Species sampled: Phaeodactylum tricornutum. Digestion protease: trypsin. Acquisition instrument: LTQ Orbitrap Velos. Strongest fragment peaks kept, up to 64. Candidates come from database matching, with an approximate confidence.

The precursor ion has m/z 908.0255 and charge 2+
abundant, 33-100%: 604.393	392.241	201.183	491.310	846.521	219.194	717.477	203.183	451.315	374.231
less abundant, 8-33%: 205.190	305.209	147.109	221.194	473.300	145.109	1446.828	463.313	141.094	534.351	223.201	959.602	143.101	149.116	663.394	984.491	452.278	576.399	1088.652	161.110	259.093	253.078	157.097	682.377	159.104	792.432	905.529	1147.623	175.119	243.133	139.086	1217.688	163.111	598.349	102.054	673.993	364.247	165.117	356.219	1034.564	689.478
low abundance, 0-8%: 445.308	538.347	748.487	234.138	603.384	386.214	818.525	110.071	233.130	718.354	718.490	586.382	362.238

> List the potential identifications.
1. [+304.2054]-SVLIQ[+0.9840]LEEM[+15.9949]K[+304.2054] (very strong)

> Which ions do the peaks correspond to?
102.054: E immonium, 305.209: tag ion, 364.247: a1, 392.241: b1, 451.315: y1, 463.313: a2, 473.300: b2-18, 491.310: b2, 534.351: y2-64, 576.399: a3, 586.382: b3-18, 598.349: y2, 604.393: b3, 663.394: y3-64, 689.478: a4, 717.477: b4, 792.432: y4-64, 818.525: a5, 846.521: b5, 959.602: b6, 1034.564: y6-64, 1088.652: b7, 1217.688: b8

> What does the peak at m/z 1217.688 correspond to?
The ion observed at m/z 1217.688 is b8. It represents the first 8 residues (SVLIQLEE), charge 1+.

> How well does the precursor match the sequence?
The mass error is +2.4 ppm, as the calculated m/z is 908.0233.

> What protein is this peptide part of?
40S ribosomal protein S19 (PTTT1_LOCUS40327, A0A8J9X714), residues 106 to 115.